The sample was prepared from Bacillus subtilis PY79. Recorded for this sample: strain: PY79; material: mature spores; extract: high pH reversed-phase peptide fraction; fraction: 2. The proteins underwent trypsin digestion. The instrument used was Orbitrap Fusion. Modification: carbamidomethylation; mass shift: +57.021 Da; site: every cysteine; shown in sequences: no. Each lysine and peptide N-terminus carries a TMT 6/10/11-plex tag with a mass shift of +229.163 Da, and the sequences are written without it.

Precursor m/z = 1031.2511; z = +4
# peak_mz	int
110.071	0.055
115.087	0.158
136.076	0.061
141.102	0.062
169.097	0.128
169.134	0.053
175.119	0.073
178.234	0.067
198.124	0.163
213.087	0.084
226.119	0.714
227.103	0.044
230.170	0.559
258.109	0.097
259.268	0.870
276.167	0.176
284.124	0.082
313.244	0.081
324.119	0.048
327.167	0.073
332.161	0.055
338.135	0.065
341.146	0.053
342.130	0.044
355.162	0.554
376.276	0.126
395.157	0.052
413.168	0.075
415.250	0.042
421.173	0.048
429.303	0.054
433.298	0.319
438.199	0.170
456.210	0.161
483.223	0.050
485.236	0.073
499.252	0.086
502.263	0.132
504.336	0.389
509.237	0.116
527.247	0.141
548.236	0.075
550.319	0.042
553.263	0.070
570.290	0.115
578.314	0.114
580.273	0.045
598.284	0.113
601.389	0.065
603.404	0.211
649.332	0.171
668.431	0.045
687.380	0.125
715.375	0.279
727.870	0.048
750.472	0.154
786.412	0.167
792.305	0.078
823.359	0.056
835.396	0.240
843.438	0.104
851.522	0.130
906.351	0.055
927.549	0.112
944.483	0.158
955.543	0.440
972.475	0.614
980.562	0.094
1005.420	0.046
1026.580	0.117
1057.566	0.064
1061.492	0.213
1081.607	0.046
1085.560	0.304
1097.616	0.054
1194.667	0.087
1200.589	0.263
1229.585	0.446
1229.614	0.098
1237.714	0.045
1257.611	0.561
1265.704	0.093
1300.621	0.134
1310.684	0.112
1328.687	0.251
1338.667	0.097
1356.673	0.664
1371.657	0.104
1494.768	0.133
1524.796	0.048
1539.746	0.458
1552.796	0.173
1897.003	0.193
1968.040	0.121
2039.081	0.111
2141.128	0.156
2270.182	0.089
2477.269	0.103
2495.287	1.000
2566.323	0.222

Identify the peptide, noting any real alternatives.
GQYHAGEIDGVPVPAYTDEDNVAPDSNTETFVAGK [near certain, 99%]

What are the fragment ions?
110.071	immonium H
136.076	immonium Y
230.170	intact tag
258.109	AGE internal
284.124	APD internal
332.161	PAY internal
376.276	y1+
415.250	b2+
433.298	y2+
504.336	y3+
548.236	PAYTD internal
550.319	a3+
578.314	b3+
603.404	y4+
687.380	a4+
715.375	b4+
750.472	y5+
786.412	b5+
843.438	b6+
851.522	y6+
944.483	a7+
972.475	b7+
980.562	y7+
1057.566	a8+
1081.607	y8+
1085.560	b8+
1200.589	b9+
1229.585	b21++
1229.614	a10+
1257.611	b10+
1328.687	a11+
1338.667	b11-H2O+
1356.673	b11+
1494.768	y12+
1524.796	a13+
1552.796	b13+

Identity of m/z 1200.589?
That peak, m/z 1200.589, is b9+: the first 9 residues (GQYHAGEID), charge 1+.